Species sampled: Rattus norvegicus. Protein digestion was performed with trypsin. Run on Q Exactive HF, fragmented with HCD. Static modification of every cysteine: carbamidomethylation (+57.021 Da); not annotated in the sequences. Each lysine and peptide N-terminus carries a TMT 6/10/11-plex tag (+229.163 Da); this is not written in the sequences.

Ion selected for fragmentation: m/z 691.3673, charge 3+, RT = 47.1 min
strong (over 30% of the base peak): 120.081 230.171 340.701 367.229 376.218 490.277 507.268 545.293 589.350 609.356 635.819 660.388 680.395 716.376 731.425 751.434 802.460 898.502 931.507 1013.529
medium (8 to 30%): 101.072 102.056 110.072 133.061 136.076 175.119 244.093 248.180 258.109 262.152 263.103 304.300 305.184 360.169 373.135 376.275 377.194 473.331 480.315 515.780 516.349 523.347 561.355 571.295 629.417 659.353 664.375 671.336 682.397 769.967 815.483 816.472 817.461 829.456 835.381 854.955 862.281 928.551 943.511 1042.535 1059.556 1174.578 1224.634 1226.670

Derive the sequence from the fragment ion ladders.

Converting the precursor at m/z 691.3673 (3+) to neutral mass gives 2071.080 Da.

y series, C-terminal end first, starting from the mass of water plus a proton (19.018):
y1 175.119: +156.101 = R
y3 377.194: +202.075 = a gap that fits A + M, or D + S (order open)
y4 490.277: +113.083 = L/I
y5 589.350: +99.073 = V
y6 660.388: +71.038 = A
y7 731.425: +71.037 = A
y8 802.460: +71.035 = A
y9 931.507: +129.047 = E
y10 1059.556: +128.049 = Q
Between the last y ion and the whole peptide (MH+): 1012.53 = an unread stretch

b ions: N-terminus first, starting mass one proton (1.007):
b1 367.229: +366.222 = H with the terminal +229.16
b2 480.315: +113.086 = L/I
b3 609.356: +129.041 = E
b4 680.395: +71.039 = A
b5 751.434: +71.039 = A
b6 898.502: +147.068 = F
b7 1013.529: +115.027 = D

That gives HLEAAFDQEAAAVL(202.075 Da)R; these steps do not settle the rest. Each L may be isoleucine.

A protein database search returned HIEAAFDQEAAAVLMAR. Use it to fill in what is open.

Gap 202.075 -> MA (202.078)
Its calculated mass is 2071.072 Da, and the precursor gives 2071.080.

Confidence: 99%
Annotation: b_5 = 751.434; y_8 = 802.460; immonium F = 120.081; b_4^2 = 340.701; y_7 = 731.425; y_6 = 660.388; cleaved tag = 230.171; b_4 = 680.395; y_5 = 589.350; b_7 = 1013.529; b_5^2 = 376.218; y_9 = 931.507; b_3 = 609.356; b_7^2 = 507.268; b_1 = 367.229; b_9^2 = 635.819; b_6 = 898.502; y_4 = 490.277; y_1 = 175.119; int DQ = 244.093; b_3^2 = 305.184; b_2 = 480.315; immonium H = 110.072; immonium E = 102.056; immonium Q = 101.072; y_10 = 1059.556; y_3 = 377.194; int FD = 263.103; b_8^2 = 571.295; y_10-NH3 = 1042.535; b_10^2 = 671.336; int QE = 258.109; int DQE = 373.135; y_3-NH3 = 360.169